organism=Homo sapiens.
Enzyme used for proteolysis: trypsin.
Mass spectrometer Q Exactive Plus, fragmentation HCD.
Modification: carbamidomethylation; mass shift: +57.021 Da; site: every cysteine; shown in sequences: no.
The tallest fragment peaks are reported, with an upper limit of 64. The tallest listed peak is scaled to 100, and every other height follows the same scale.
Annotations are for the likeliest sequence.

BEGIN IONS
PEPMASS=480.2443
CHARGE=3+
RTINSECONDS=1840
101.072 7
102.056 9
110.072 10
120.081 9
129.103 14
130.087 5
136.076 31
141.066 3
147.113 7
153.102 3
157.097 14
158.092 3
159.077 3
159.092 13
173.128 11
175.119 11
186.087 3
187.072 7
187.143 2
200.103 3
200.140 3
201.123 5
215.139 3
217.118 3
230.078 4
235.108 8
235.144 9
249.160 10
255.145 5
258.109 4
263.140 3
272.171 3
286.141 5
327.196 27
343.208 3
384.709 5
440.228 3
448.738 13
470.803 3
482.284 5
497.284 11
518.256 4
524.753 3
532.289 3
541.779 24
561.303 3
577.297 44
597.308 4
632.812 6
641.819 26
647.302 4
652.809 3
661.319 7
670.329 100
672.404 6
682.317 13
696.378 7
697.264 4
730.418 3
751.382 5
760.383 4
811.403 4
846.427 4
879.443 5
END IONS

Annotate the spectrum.
670.329 = y12++, 577.297 = y10++, 327.196 = y6++, 641.819 = y11++, 541.779 = y9++, 157.097 = b2, 129.103 = a2, 448.738 = y8++, 159.092 = immonium W, 175.119 = y1, 497.284 = y5, 102.056 = immonium E, 661.319 = y12-H2O++, 101.072 = immonium Q, 187.072 = GE internal, 632.812 = b12++, 384.709 = y7++, 286.141 = b3, 255.145 = y2-NH3, 879.443 = y8-NH3, 751.382 = y7-NH3, 258.109 = GEA internal, 159.077 = GE-CO internal, 272.171 = y2, 440.228 = y8-NH3++, 158.092 = y1-NH3, 343.208 = y3

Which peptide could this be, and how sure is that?
VGEAWQDRPGAPR - 99%

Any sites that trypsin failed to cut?
It has none.